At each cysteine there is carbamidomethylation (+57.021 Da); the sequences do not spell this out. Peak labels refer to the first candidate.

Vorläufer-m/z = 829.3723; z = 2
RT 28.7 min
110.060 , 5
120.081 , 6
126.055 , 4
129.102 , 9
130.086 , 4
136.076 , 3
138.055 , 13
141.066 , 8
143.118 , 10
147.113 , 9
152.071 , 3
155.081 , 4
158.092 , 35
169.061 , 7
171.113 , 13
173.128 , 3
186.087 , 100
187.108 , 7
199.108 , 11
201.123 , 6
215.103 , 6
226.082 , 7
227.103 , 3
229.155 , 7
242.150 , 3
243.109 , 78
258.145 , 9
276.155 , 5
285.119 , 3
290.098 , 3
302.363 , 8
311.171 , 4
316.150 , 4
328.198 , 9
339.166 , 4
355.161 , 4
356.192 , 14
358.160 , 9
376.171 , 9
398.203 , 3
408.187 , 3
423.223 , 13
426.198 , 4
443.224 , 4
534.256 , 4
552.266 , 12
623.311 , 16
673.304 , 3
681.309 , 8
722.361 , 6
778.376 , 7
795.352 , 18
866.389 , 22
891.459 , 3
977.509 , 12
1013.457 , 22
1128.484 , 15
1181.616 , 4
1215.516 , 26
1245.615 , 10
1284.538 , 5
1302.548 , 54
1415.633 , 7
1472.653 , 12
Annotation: 147.113 y1 +K; 276.155 y2 +E; 423.223 y3 +F; 552.266 y4 +E; 681.309 y5 +E; 795.352 y6 +N; 866.389 y7 +A; 1013.457 y8 +F; 1128.484 y9 +D; 1215.516 y10 +S; 1302.548 y11 +S; 1415.633 y12 +L; 1472.653 y13 +G; 186.087 b2 +NA; 243.109 b3 +G; 356.192 b4 +L; 443.224 b5 +S; 129.102 y1-H2O; 130.086 y1-NH3; 258.145 y2-H2O; 534.256 y4-H2O; 1284.538 y11-H2O; 169.061 b2-NH3; 226.082 b3-NH3; 339.166 b4-NH3; 426.198 b5-NH3; 158.092 a2; 328.198 a4; 143.118 int GL-CO; 171.113 int GL; 173.128 int LS-CO; 201.123 int LS; 242.150 int AGL; 290.098 int SSD; 120.081 imm. F
Candidate sequences:
* NAGLSSDFANEEFEK [99%]
Molecular formula: C71H104N18O28
Calculated mass: 1656.7267 Da
Explained intensity: 76%
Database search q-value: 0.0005
Measured neutral mass: 1656.730 Da

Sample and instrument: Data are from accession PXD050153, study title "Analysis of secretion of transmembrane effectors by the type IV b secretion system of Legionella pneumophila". Sample species: Legionella pneumophila. Proteolysis was carried out with trypsin. Instrument: Q Exactive, HCD.